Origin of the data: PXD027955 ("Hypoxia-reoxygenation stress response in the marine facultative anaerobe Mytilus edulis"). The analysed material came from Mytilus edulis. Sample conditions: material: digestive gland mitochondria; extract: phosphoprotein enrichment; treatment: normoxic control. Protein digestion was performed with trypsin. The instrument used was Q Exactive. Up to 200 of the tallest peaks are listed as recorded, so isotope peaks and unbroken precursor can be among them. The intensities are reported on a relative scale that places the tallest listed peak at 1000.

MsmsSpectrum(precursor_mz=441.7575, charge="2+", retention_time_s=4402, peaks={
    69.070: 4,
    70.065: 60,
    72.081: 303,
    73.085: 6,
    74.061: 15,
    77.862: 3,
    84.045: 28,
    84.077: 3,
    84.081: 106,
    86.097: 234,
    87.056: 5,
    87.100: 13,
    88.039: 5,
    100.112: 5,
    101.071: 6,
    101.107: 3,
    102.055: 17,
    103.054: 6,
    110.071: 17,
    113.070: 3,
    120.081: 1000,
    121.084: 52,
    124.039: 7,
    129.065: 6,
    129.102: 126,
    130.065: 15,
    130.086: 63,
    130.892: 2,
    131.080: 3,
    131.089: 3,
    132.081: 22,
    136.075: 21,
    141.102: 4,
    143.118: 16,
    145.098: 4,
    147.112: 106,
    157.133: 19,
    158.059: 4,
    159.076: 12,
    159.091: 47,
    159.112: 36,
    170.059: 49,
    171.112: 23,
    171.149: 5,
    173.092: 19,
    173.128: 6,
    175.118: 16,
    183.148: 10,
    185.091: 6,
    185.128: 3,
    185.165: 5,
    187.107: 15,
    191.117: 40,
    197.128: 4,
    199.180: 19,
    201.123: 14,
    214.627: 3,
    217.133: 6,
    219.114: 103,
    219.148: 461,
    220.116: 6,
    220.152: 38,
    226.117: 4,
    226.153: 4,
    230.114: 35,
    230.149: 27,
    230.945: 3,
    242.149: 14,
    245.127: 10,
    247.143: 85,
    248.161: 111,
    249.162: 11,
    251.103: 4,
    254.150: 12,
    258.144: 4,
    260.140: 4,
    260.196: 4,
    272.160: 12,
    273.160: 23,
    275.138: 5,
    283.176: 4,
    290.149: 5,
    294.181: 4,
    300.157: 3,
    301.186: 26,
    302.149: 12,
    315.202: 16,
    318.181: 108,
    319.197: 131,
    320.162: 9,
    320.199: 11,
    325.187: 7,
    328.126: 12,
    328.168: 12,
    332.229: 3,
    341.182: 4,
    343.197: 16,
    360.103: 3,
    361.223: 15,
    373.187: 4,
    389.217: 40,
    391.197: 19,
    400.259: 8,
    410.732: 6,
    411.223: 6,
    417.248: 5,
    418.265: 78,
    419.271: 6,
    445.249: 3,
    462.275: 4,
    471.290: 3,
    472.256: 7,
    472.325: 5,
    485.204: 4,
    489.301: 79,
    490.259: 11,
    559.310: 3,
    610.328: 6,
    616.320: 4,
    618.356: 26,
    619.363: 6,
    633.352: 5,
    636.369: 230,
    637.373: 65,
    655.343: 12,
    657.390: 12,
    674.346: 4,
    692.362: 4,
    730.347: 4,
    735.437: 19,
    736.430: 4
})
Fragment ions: 120.08 = F immonium | 219.15 = a2 | 72.08 = V immonium | 636.37 = y6 | 319.20 = y3 | 129.10 = y1-H2O | 248.16 = y2 | 318.18 = int VFA | 84.08 = K-NH3 immonium | 147.11 = y1 | 219.11 = int FA | 247.14 = b2 | 489.30 = y5 | 418.27 = y4 | 637.37 = y6 isotope | 130.09 = y1-NH3 | 121.08 = F immonium isotope | 191.12 = int FA-CO | 389.22 = int FAVA | 220.15 = a2 isotope | 230.15 = y2-H2O | 301.19 = y3-H2O | 618.36 = y6-H2O | 171.11 = int AV | 173.09 = int AT | 735.44 = y7 | 143.12 = int AV-CO | 343.20 = int AVAT | 74.06 = T immonium | 242.15 = int AVA | 201.12 = y4-NH3²⁺ | 272.16 = int VAT | 254.15 = int VAT-H2O | 320.20 = y3 isotope | 249.16 = y2 isotope | 400.26 = y4-H2O | 73.09 = V immonium isotope | 619.36 = y6-H2O isotope | 419.27 = y4 isotope | 220.12 = int FA isotope | 417.25 = int VFAV | 145.10 = int AT-CO | 471.29 = y5-H2O | 101.11 = K immonium | 131.09 = y1-NH3 isotope
Sequence: FVFAVATK
ID confidence: 0.99
Alternatives: none close
Modified residues: none; Calculated monoisotopic mass: 881.5011 Da; Precursor error: -0.7 ppm; Bonds covered: 7 of 7; From protein: PAT complex subunit CCDC47 (MEDL_14961, A0A8S3QXI2); Position in protein: 117-124; Species: Mytilus edulis